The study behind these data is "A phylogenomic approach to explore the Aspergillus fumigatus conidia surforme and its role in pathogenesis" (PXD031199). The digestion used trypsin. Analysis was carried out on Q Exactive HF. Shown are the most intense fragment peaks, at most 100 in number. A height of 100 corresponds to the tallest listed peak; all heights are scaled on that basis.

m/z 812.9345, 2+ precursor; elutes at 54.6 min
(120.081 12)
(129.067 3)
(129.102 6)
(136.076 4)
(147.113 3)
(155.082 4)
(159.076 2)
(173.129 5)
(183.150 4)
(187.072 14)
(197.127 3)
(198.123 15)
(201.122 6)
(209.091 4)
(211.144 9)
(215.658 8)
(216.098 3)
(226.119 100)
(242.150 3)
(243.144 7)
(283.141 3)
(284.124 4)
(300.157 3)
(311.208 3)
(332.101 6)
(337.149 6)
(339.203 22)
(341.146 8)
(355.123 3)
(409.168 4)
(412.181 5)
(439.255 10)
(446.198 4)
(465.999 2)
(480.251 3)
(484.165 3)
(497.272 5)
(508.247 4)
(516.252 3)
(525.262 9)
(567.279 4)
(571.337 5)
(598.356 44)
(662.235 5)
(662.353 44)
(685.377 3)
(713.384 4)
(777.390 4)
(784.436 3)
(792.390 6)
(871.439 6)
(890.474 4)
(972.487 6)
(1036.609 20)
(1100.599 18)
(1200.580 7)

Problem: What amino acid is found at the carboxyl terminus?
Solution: Lysine (K)

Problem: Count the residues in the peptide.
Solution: 15 residues in total.

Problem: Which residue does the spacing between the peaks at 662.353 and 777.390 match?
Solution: The distance between the peaks is 115.037, which fits the residue mass of aspartate (D), 115.027.

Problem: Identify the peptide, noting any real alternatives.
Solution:
#1 GEPQLPLLDPGM[Oxidation]TIK, 0.98

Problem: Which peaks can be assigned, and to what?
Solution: 129.102 (y1-H2O), 147.113 (y1), 159.076 (a2), 187.072 (b2), 284.124 (b3), 339.203 (int. PQL), 412.181 (b4), 439.255 (int. PLLD), 497.272 (a5), 508.247 (b5-NH3), 516.252 (int. PGM[Oxidation]TI), 525.262 (b5), 598.356 (y6-CH4SO), 662.353 (y6), 713.384 (y7-CH4SO), 777.390 (y7), 784.436 (y14²⁺), 890.474 (y8), 1036.609 (y10-CH4SO), 1100.599 (y10)